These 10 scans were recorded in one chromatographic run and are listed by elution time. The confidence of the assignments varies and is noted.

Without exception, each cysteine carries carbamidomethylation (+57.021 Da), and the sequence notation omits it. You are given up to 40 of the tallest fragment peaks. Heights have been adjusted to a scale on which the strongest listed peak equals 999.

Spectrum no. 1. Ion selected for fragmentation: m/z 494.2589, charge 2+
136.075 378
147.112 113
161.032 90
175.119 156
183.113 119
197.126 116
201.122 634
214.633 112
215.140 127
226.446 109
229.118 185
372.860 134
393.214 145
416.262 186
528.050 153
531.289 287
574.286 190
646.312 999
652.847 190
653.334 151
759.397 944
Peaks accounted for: 175.119: y1, 416.262: y3, 531.289: y4, 646.312: y5, 759.397: y6, 229.118: b2, 201.122: a2
Best match: EVLDDLQR
Posterior probability: 95%
Elemental formula: C41H70N12O16
Precursor mass error: -0.0 ppm
Protein: EF-hand domain-containing protein (GSPATT00020938001, A0DW68)
Protein's organism: Paramecium tetraurelia
Stretches of unproven order: E1-V2, L6-Q7

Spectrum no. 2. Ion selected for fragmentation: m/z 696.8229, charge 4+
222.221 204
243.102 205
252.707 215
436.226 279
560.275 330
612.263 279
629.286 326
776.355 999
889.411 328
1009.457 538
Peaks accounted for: 436.226: y4, 1009.457: y9, 629.286: b5, 776.355: b6, 612.263: b5-NH3
Best match: KQEENFVPYM[Oxidation]EQHVSQTEQFGGR
Posterior probability: 60%

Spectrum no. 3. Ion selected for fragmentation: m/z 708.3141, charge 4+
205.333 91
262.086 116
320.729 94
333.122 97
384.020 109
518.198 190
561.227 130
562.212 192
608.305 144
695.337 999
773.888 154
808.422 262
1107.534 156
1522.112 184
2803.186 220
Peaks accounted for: 608.305: y5, 695.337: y6, 808.422: y7, 262.086: b2, 333.122: b3, 518.198: b5
Best match: TCANAPTTNNTHDLCTSYLSTCTVK
Posterior probability: 90%
Elemental formula: C114H184N34O44S3
Precursor mass error: -3.3 ppm
Stretches of unproven order: T1-C2, N4-A5, P6-Y18, T21-K25

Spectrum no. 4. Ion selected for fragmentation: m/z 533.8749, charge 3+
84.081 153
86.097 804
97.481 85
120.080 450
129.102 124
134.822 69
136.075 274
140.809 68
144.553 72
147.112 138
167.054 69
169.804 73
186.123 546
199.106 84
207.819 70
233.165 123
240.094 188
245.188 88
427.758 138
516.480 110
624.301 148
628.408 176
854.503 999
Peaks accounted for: none made
Best match: unidentified

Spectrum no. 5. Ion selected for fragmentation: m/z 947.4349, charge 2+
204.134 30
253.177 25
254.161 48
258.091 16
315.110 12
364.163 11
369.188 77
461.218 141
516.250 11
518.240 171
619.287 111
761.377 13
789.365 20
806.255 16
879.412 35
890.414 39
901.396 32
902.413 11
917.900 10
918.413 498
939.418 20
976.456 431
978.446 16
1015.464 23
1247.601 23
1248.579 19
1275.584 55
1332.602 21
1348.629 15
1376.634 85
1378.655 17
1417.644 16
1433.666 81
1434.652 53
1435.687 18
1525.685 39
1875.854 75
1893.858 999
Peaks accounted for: none made
Best match: not identified

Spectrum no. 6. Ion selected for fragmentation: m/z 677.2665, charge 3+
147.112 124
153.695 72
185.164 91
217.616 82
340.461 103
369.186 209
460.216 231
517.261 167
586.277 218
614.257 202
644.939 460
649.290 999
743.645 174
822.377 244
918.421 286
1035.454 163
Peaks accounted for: none made
Best match: none found

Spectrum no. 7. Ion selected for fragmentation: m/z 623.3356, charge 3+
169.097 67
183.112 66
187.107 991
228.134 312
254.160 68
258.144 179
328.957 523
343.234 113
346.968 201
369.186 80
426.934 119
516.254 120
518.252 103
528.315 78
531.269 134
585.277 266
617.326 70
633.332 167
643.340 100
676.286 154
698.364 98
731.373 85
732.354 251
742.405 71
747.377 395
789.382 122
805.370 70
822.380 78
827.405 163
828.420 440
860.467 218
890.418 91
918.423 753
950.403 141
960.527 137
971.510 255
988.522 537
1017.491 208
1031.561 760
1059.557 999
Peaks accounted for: none made
Best match: no confident match

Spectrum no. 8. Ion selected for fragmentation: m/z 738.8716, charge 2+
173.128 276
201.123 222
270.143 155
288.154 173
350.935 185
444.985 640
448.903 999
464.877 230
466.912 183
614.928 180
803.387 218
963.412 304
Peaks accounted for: 803.387: y7, 963.412: y8, 201.123: b2, 288.154: b3, 270.143: b3-H2O, 173.128: a2
Best match: SISLICNQIDDAK
Posterior probability: 90%
Elemental formula: C61H105N17O23S
Precursor mass error: -0.2 ppm
Protein: 3C420 (GSPATT00037122001, Q2Q4H4)
Protein's organism: Paramecium tetraurelia
Stretches of unproven order: S1-I2, N7-K13

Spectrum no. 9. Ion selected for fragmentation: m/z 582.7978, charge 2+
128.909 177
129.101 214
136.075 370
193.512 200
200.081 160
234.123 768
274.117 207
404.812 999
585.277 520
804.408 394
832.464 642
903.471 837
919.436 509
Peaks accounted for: 804.408: y7, 903.471: b8, 129.101: y1-H2O, 234.123: a2
Best match: NFVTQALEDK
Posterior probability: 60%

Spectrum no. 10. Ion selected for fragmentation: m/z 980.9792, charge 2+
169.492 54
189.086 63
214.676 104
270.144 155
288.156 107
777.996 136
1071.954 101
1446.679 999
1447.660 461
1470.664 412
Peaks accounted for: 1446.679: y12, 189.086: b2, 288.156: b3, 270.144: b3-H2O
Best match: TSVLNPTEQCEAEIIEK
Posterior probability: 60%

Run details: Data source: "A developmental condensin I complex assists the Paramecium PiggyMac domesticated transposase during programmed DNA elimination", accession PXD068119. Species sampled: Paramecium tetraurelia. Enzyme: trypsin. Mass spectrometer: timsTOF Pro 2.